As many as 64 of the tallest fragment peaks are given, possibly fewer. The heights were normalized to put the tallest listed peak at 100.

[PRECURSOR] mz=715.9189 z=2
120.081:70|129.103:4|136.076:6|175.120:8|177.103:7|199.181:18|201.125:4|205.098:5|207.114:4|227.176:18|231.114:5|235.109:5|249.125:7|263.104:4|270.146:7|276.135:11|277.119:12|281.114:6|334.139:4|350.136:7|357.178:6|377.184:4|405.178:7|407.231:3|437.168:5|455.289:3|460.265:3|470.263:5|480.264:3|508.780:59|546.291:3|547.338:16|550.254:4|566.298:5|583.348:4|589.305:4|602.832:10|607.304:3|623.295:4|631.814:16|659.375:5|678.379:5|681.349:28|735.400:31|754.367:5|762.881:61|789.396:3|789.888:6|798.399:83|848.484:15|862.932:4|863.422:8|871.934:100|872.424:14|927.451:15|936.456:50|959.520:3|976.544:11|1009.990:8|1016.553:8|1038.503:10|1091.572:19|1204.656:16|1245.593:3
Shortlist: {"LLLDQLGMPFRK": "firm, 99%"}
Modified residues: none | Explained intensity: 30% | Cleavages seen: 8 of 11 | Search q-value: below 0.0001 | Protein: Large ribosomal subunit protein uL5 (rplE, Q72CG8) | Protein positions: 168-179 | Organism: Nitratidesulfovibrio vulgaris | Order not fixed by the main ion series: P9-K12
Interpreted peaks: 120.081 [Imm-F]; 129.103 [y1-18]; 199.181 [a2]; 227.176 [b2]; 357.178 [int LDQ]; 455.289 [b4]; 470.263 [int LLDQ]; 480.264 [y8-17^2]; 546.291 [y9^2]; 547.338 [y4]; 583.348 [b5]; 602.832 [y10^2]; 659.375 [y11^2]; 678.379 [y5]; 735.400 [y6]; 848.484 [y7]; 959.520 [y8-17]; 976.544 [y8]; 1091.572 [y9]; 1204.656 [y10]
Looks chimeric with: AGFEFAYVMDGLKEERER/3 at m/z 716.35, with 175.120 [y1]; 276.135 [b3]; 405.178 [b4]; 460.265 [y3]; 589.305 [y4]; 1016.553 [y8]

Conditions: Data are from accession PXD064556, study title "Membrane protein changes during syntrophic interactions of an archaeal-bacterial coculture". Organisms in this study: Nitratidesulfovibrio vulgaris str. Hildenborough and Methanococcus maripaludis S2. Sample details: material: whole cells; medium: CCMA medium, anaerobic, 37 °C; time: stationary phase. Proteins were digested with trypsin. Setup: Orbitrap Exploris 480, HCD.